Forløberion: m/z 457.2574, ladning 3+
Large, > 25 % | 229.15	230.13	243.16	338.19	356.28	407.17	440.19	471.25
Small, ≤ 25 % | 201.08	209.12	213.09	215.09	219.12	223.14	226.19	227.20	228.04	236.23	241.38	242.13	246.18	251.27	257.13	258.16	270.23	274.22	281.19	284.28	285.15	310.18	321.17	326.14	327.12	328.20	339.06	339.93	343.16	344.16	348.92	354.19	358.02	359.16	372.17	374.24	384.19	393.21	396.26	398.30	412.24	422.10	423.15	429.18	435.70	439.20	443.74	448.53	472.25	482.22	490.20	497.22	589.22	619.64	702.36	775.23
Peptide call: VFHIVTSDPARK - fairly high, 85%
Mods: none | Molecular formula: C62H100N18O17 | Precursor mass error: -0.7 ppm | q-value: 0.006 | Protein's organism: Bacillus subtilis | Measured neutral mass: 1368.750 Da | Residues the ladder does not order: V1-H3, V5-D8, A10-K12
Assignments: [(219.12, "a2"), (229.15, "b2-H2O"), (356.28, "a3 or y3-H2O"), (374.24, "y3"), (384.19, "b3"), (471.25, "y4"), (472.25, "y4 isotope"), (497.22, "b4")]

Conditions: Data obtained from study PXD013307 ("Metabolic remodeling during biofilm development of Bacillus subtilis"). The sample analysed here came from Bacillus subtilis subsp. subtilis NCIB 3610 = ATCC 6051 = DSM 10. Experimental condition: strain: NCIB 3610; material: pellicle biofilm cells; time: 32 h. Peptides were generated by digestion with trypsin. The fragmentation method was HCD. Low-resolution MS/MS; allow 0.5 m/z on fragment masses.